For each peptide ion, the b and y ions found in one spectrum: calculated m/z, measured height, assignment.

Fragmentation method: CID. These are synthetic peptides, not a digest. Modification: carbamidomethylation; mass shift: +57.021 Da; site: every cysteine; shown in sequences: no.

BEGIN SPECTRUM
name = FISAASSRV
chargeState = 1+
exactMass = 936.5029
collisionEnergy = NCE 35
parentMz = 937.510
# Peak m/z,Relative intensity %,ion
361.219,4,y3
419.229,3,b4
448.251,2,y4
490.266,9,b5
519.289,3,y5
577.298,5,b6
590.326,6,y6
664.330,3,b7
677.358,6,y7
790.442,6,y8
820.431,100,b8
END SPECTRUM

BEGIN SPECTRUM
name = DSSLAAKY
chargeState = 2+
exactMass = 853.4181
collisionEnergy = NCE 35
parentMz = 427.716
# Peak m/z,Relative intensity %,ion
182.081,94,y1
203.066,24,b2
226.629,3,y4++
283.171,3,y5++
290.098,8,b3
310.176,36,y2
326.687,13,y6++
337.179,14,b7++
370.203,6,y7++
381.213,52,y3
403.182,24,b4
452.250,100,y4
474.219,29,b5
545.257,46,b6
565.334,32,y5
652.366,59,y6
673.352,79,b7
END SPECTRUM

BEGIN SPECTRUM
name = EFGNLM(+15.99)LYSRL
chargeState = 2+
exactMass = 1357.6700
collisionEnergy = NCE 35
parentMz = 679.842
# Peak m/z,Relative intensity %,ion
277.118,3,b2
288.203,16,y2
326.195,2,y5++
334.140,2,b3
375.235,67,y3
399.713,1,y6++
448.183,5,b4
456.255,5,y7++
513.276,6,y8++
538.298,76,y4
541.787,14,y9++
561.267,16,b5
614.295,61,b10++
615.321,26,y10++
651.382,100,y5
708.302,8,b6
798.418,72,y6
821.386,9,b7
911.502,30,y7
984.450,11,b8
1025.545,7,y8
1071.482,5,b9
1082.566,24,y9
1229.635,1,y10
END SPECTRUM

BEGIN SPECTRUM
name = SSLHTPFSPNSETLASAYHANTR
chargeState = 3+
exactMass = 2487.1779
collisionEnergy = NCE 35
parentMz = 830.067
# Peak m/z,Relative intensity %,ion
276.167,1,y2
299.656,2,y5++
381.188,1,y6++
390.210,2,y3
425.214,5,b4
460.223,3,y8++
461.247,7,y4
495.741,4,y9++
526.262,17,b5
534.759,1,b10++
552.283,3,y10++
578.275,2,b11++
598.306,12,y5
602.807,2,y11++
623.315,2,b6
642.796,2,b12++
667.328,2,y12++
693.320,4,b13++
710.844,2,y13++
749.862,3,b14++
761.369,13,y6
767.866,4,y14++
770.383,3,b7
785.381,10,b15++
816.392,9,y15++
832.406,2,y7
857.415,3,b8
859.908,3,y16++
864.415,3,b17++
919.438,18,y8
933.442,4,y17++
945.947,1,b18++
981.969,100,y18++
990.475,14,y9
1014.477,5,b19++
1032.493,36,y19++
1049.995,3,b20++
1101.022,2,y20++
1103.559,4,y10
1107.016,2,b21++
1157.540,1,b22++
1204.607,3,y11
END SPECTRUM

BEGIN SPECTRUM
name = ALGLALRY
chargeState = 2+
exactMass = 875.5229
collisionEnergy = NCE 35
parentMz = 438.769
# Peak m/z,Relative intensity %,ion
182.081,25,y1
185.128,28,b2
242.150,13,b3
338.182,13,y2
346.708,5,y6++
348.232,15,b7++
355.234,32,b4
403.250,4,y7++
426.271,25,b5
451.266,37,y3
522.303,77,y4
539.355,8,b6
635.388,8,y5
692.409,100,y6
695.456,40,b7
END SPECTRUM

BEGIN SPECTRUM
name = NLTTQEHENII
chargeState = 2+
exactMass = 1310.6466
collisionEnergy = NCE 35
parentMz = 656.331
# Peak m/z,Relative intensity %,ion
228.134,4,b2
245.186,1,y2
329.182,1,b3
359.229,2,y3
412.698,5,b7++
477.220,2,b8++
488.271,3,y4
534.241,16,b9++
590.783,100,b10++
599.309,6,y10++
625.330,6,y5
754.373,4,y6
882.432,2,y7
953.432,2,b8
983.479,5,y8
1067.475,10,b9
1084.527,14,y9
1180.559,2,b10
END SPECTRUM

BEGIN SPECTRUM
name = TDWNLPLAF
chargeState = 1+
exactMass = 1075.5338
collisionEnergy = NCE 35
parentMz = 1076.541
# Peak m/z,Relative intensity %,ion
447.260,49,y4
517.204,1,b4
560.344,5,y5
630.288,33,b5
674.387,3,y6
727.341,2,b6
840.425,14,b7
860.466,4,y7
911.462,100,b8
975.493,3,y8
END SPECTRUM

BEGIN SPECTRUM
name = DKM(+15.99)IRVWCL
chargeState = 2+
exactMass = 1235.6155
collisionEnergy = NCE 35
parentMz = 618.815
# Peak m/z,Relative intensity %,ion
244.129,14,b2
292.133,47,y2
330.679,2,b5++
391.165,7,b3
473.252,12,b7++
478.212,19,y3
497.254,2,y7++
504.249,16,b4
553.268,100,b8++
561.302,100,y8++
577.280,21,y4
660.350,23,b5
733.381,42,y5
759.418,40,b6
846.465,49,y6
945.497,65,b7
993.501,53,y7
END SPECTRUM

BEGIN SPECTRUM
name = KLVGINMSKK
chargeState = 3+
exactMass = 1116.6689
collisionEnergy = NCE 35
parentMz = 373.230
# Peak m/z,Relative intensity %,ion
147.113,15,y1
171.131,2,b3++
199.642,2,b4++
242.186,4,b2
247.144,6,y4++
275.208,6,y2
304.165,27,y5++
313.205,12,b6++
341.255,4,b3
360.707,4,y6++
362.240,73,y3
389.218,10,y7++
398.276,15,b4
438.752,42,y8++
486.289,8,b9++
493.280,23,y4
495.294,100,y9++
511.360,19,b5
607.323,8,y5
625.403,6,b6
777.429,4,y7
END SPECTRUM

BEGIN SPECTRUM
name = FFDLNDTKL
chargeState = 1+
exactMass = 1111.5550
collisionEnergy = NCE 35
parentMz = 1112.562
# Peak m/z,Relative intensity %,ion
361.245,11,y3
410.171,61,b3
476.271,13,y4
523.255,18,b4
590.314,42,y5
637.298,31,b5
703.398,93,y6
752.325,100,b6
818.425,92,y7
853.373,98,b7
965.494,10,y8
981.468,89,b8
END SPECTRUM

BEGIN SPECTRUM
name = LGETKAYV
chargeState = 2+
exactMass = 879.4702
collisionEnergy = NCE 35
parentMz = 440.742
# Peak m/z,Relative intensity %,ion
171.113,44,b2
281.150,17,y2
300.155,22,b3
300.671,3,b6++
352.187,5,y3
355.690,9,y6++
382.203,34,b7++
384.200,2,y7++
401.203,13,b4
480.282,16,y4
529.298,10,b5
581.329,62,y5
600.335,19,b6
710.372,83,y6
763.398,100,b7
767.393,82,y7
END SPECTRUM